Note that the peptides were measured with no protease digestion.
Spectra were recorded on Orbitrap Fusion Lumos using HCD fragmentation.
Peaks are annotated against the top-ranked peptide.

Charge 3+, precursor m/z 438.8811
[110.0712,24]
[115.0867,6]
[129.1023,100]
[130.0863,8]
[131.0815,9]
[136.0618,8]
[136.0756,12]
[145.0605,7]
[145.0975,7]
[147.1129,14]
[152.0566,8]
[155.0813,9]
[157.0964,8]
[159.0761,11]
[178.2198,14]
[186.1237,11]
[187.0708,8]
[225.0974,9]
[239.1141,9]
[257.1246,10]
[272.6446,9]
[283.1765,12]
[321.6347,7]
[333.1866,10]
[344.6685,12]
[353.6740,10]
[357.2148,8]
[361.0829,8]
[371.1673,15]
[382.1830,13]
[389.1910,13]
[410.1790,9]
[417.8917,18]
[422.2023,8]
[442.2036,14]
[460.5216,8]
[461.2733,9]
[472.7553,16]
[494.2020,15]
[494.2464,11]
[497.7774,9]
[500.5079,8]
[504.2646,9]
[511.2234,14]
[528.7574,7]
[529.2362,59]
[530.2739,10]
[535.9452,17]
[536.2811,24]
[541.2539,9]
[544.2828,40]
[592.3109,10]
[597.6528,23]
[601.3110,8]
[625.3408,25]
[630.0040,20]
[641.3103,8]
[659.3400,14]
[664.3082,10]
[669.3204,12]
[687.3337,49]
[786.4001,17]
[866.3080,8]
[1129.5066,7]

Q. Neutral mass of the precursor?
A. In daltons, 1313.621, from (m/z − 1.00728) × 3.

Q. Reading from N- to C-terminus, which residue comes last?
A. Threonine, symbol T.

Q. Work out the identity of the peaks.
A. immonium H at 110.07 | y(2)-H2O at 239.11 | y(2) at 257.12 | b(3) at 357.21 | y(3) at 371.17 | int(SANH) at 410.18 | y(4) at 442.20 | y(5)-H2O at 511.22 | y(5) at 529.24 | a(7) at 659.34 | b(7)-H2O at 669.32 | b(7) at 687.33 | b(8) at 786.40

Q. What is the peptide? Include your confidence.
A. {"KIDSEGGVSANHT": 0.99}

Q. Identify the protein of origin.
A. Peroxisomal multifunctional enzyme type 2 (HSD17B4, P51659), residues 301 to 313.